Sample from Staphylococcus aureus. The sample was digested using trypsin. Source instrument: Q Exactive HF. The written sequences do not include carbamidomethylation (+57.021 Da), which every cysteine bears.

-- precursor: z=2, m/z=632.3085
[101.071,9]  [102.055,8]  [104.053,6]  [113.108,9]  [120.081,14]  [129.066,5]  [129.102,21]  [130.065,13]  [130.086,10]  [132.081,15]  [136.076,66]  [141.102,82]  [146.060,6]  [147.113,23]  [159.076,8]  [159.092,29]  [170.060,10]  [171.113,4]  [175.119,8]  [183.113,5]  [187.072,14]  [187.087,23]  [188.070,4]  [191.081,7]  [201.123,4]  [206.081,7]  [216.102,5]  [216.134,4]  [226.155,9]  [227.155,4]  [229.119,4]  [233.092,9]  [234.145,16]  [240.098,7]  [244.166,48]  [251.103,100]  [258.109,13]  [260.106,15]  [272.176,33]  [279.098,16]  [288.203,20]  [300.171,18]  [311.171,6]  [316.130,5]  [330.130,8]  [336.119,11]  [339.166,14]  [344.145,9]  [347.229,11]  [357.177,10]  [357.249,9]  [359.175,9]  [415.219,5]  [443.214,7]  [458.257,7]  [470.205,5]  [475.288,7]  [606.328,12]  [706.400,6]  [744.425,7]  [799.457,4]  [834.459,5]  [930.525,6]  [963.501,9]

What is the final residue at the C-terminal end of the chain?
It is lysine (K).

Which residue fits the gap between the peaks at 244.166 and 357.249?
The residue mass of leucine or isoleucine (L/I) is 113.084, which matches the gap of 113.083.

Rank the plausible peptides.
DYGELDDVLPK - 99%

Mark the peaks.
- 147.113: y1
- 244.166: y2
- 357.249: y3
- 799.457: y7
- 279.098: b2
- 336.119: b3
- 129.102: y1-18
- 130.086: y1-17
- 226.155: y2-18
- 251.103: a2
- 330.130: internal-DDV
- 344.145: internal-LDD
- 443.214: internal-LDDV
- 102.055: immonium E
- 136.076: immonium Y

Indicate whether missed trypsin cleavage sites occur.
Missed sites: 0.

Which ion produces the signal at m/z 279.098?
You are looking at b2 at m/z 279.098, which corresponds to the first 2 residues (DY), charge 1+.